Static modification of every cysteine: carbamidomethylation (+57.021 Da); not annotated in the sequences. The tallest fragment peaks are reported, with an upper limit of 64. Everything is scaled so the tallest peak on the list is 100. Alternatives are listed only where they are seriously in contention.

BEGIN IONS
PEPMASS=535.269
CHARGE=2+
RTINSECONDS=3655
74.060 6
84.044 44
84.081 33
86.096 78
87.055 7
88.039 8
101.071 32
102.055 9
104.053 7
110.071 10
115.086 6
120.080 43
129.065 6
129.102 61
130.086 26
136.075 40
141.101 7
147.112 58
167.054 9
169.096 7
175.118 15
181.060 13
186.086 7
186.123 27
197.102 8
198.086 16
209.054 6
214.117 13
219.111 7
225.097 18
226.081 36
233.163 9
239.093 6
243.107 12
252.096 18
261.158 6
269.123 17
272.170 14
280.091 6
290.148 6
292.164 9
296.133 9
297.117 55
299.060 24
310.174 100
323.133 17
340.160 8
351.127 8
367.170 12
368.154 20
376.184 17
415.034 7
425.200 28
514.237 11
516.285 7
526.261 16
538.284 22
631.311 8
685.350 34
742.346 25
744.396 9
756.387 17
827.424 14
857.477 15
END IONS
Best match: QNAAFLDYK [99%]
Mods: none | Chemical formula: C49H72N12O15 | Matched intensity: 74% | Bond coverage: 7 of 8 | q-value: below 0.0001 | Precursor neutral mass: 1068.523 Da
Explained peaks: 84.044 (imm Q-NH3); 84.081 (imm K-NH3); 86.096 (imm L/I); 87.055 (imm N); 88.039 (imm D); 101.071 (a_1); 120.080 (imm F); 129.102 (y_1-H2O); 130.086 (y_1-NH3); 136.075 (imm Y); 147.112 (y_1); 186.086 (internal NA); 219.111 (internal AF); 225.097 (b_2-H2O); 226.081 (b_2-NH3); 233.163 (internal FL-CO); 243.107 (b_2); 261.158 (internal FL); 290.148 (internal AAF); 292.164 (y_2-H2O); 296.133 (b_3-H2O); 297.117 (b_3-NH3); 310.174 (y_2); 367.170 (b_4-H2O); 368.154 (b_4-NH3); 376.184 (internal FLD); 425.200 (y_3); 514.237 (b_5-H2O); 526.261 (precursor-H2O++); 538.284 (y_4); 685.350 (y_5); 742.346 (b_7-H2O); 756.387 (y_6); 827.424 (y_7)

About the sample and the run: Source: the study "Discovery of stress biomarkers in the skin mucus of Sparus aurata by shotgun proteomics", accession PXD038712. Sample organism: Sparus aurata. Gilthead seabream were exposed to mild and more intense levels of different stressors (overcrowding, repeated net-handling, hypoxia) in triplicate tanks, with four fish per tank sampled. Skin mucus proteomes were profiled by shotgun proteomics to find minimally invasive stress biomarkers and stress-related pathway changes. Protease used: trypsin. MS used: Q Exactive.